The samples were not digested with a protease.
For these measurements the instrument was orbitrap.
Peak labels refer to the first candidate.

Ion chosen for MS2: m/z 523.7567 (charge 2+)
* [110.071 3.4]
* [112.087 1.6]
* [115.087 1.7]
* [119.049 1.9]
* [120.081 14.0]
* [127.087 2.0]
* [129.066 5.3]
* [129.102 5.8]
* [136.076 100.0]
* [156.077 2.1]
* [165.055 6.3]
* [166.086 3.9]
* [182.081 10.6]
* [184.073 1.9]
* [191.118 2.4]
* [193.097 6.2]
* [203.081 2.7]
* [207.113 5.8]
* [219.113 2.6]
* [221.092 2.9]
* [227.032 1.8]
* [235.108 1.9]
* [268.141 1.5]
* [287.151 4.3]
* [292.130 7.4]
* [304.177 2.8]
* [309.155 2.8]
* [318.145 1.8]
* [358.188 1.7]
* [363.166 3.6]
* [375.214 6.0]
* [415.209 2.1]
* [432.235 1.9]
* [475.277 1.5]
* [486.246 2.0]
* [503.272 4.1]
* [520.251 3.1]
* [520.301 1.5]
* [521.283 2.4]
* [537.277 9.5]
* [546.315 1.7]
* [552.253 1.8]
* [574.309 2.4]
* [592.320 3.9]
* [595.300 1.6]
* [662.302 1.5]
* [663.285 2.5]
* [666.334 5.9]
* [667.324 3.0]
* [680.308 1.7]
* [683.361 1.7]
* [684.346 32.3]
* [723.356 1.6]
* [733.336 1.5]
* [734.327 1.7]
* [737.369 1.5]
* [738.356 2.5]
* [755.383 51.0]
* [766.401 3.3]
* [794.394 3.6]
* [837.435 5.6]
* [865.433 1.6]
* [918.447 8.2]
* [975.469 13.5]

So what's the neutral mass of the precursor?
From (m/z − 1.00728) × 2 we get 1045.499 Da.

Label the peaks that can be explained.
182.08: y1
537.28: y4
684.35: y5
755.38: y6
918.45: y7
975.47: y8
129.07: b2
292.13: b3
363.17: b4
666.33: b6
794.39: b7
865.43: b8
235.11: y2-H2O
520.25: y4-NH3
667.32: y5-NH3
738.36: y6-NH3
766.40: a7
837.44: a8
191.12: internal AF-CO
193.10: internal GY-CO
219.11: internal AF
221.09: internal GY
304.18: internal FR
375.21: internal AFR
432.24: internal FRQ
503.27: internal AFRQ
112.09: R-NH3 immonium
120.08: F immonium
136.08: Y immonium

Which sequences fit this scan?
AGYAFRQAY
Chance of being right: 0.99

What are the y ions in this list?
y1, y4, y5, y6, y7 and y8.

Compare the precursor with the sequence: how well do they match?
With a calculated m/z of 523.7563, the error comes to +0.7 ppm.

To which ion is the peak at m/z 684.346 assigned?
The signal at m/z 684.346 corresponds to y5, namely the last 5 residues (FRQAY), charge 1+.

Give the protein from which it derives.
Unconventional myosin-Ib (MYO1B, O43795), residues 630 to 638.